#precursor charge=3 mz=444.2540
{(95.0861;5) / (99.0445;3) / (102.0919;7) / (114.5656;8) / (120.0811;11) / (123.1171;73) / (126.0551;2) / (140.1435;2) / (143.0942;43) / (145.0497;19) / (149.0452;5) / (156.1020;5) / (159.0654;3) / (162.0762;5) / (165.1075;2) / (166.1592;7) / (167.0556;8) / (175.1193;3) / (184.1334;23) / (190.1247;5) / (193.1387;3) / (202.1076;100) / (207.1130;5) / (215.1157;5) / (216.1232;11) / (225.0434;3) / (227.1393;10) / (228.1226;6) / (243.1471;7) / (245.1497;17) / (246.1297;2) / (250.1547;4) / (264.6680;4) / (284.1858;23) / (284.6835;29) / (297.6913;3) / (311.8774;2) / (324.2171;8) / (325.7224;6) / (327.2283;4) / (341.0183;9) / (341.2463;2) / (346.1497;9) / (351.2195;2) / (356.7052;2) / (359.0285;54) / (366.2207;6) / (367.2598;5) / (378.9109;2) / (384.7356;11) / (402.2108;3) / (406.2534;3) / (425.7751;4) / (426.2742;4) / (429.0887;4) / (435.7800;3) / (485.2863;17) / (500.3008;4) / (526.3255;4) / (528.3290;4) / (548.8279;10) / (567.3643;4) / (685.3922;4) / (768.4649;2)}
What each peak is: 175.12 y1 +R; 435.78 y7++; 500.30 y8++ +E; 548.83 y9++ +P; 366.22 y9+++; 207.11 a2; 120.08 immonium F
Candidate: FSPEELLALRR [strong, 90%]
Mods: none | Chemical formula: C60H99N17O17 | Error: -0.2 ppm | Bonds covered: 4 of 10 | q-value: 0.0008 | Species: Ectocarpus siliculosus | Precursor neutral mass: 1329.740 Da | Order taken from the database: F1-S2, E5-R10

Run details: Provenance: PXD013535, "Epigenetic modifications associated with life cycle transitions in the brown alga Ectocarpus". Species: Ectocarpus siliculosus. Recorded for this sample: strain: Ec32; material: histones from isolated nuclei; extract: acid-extracted histones, SDS-PAGE gel band, protease digest. Peptides were generated by digestion with trypsin. Mass spectrometer Q Exactive HF-X, fragmentation HCD.